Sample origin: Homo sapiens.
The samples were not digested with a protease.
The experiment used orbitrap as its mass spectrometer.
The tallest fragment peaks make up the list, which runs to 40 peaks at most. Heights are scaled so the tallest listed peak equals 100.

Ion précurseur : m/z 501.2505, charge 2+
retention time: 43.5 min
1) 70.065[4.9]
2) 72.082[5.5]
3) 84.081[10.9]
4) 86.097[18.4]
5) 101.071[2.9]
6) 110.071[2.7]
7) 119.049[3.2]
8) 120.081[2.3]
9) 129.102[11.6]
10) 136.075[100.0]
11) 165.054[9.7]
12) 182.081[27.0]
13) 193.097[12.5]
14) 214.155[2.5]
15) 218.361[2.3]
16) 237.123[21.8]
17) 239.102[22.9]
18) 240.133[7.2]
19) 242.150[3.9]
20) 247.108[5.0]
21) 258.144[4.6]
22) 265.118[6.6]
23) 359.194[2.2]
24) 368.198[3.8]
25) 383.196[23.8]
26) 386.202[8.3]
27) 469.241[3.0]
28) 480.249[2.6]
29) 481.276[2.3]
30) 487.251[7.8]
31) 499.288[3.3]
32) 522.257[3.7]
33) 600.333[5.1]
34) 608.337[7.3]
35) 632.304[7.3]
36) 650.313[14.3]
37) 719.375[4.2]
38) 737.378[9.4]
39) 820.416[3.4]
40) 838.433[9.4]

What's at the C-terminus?
Tyrosine, Y.

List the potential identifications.
1. YTEKQIGY (prob. 99%)

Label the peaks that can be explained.
immonium Y 136.075 | y1+ 182.081 | y2+ 239.102 | a2+ 237.123 | immonium L/I 86.097 | b5+ 650.313 | immonium K-NH3 84.081 | y7+ 838.433 | y6+ 737.378 | internal EKQ 386.202 | internal TEKQ 487.251 | b5-H2O+ 632.304 | y5+ 608.337 | internal EK-H2O 240.133 | b2+ 265.118 | b2-H2O+ 247.108 | internal EK 258.144 | y6-H2O+ 719.375 | internal QI 242.150 | b4+ 522.257 | b7+ 820.416 | internal EKQI 499.288 | immonium Q 101.071 | y4+ 480.249 | internal QI-CO 214.155 | internal TEK 359.194

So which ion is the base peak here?
m/z 136.075 represents immonium Y, namely the immonium ion of tyrosine.

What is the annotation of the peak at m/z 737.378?
Ion: y6+. m/z: 737.378. Corresponds to the last 6 residues (EKQIGY), charge 1+.